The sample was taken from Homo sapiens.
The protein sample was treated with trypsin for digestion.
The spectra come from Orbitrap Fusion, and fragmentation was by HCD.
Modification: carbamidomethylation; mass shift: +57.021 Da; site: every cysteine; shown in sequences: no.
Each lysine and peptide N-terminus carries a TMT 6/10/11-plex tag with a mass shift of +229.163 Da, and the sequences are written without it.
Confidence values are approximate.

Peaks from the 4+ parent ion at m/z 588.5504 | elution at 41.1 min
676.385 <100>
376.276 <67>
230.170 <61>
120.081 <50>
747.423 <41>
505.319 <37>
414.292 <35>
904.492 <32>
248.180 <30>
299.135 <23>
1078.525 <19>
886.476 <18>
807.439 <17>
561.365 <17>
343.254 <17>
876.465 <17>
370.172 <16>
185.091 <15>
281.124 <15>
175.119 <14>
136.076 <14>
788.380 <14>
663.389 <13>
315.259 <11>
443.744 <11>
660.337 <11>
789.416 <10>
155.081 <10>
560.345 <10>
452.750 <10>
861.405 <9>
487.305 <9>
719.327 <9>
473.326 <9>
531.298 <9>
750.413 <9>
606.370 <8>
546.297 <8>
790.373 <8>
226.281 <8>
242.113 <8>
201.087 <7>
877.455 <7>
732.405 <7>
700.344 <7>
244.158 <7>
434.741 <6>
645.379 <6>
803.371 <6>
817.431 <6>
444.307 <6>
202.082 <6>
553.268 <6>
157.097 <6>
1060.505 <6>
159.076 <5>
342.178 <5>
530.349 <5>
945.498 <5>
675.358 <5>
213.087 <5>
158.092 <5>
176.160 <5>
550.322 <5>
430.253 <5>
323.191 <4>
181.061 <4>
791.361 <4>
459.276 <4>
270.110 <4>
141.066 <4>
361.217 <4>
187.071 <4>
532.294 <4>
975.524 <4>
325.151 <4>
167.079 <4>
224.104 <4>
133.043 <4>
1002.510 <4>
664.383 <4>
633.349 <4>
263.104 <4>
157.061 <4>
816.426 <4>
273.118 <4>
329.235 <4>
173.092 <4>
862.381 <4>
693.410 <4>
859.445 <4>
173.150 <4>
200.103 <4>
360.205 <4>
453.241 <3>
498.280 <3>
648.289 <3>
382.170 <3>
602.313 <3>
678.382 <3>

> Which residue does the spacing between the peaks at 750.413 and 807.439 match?
A gap of 57.026 fits glycine (G), residue mass 57.021.

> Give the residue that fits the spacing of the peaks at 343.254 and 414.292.
For a gap of 71.038, the match is alanine (A), with residue mass 71.037.

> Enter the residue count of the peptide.
Residues: 19.

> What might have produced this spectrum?
IAFDAESDPSNAPGSGTEK
ID confidence: very high, 99%

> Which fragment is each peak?
676.385 → b4
376.276 → y1
230.170 → tag ion
120.081 → immonium F
747.423 → b5
505.319 → y2
414.292 → b2
904.492 → y7
299.135 → int PSN
1078.525 → b8
886.476 → y7-18
807.439 → y6
561.365 → b3
343.254 → b1
876.465 → b6
370.172 → int PSNA
185.091 → int PS
281.124 → int PSN-18
663.389 → y4
315.259 → a1
443.744 → y7-18^2
155.081 → int PG
452.750 → y7^2
487.305 → y2-18
750.413 → y5
606.370 → y3
242.113 → int PGS
201.087 → int AE
732.405 → y5-18
244.158 → y2-18^2
645.379 → y4-18
202.082 → int SN
157.097 → int PS-28
1060.505 → b8-18
159.076 → int GT
213.087 → int DP
323.191 → y4-18^2
141.066 → int GT-18
187.071 → int DA
975.524 → y8
224.104 → int PGS-18
263.104 → int FD
273.118 → int SNA
173.092 → int AE-28

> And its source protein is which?
Engulfment and cell motility protein 2 (ELMO2, Q96JJ3), residues 322 to 340.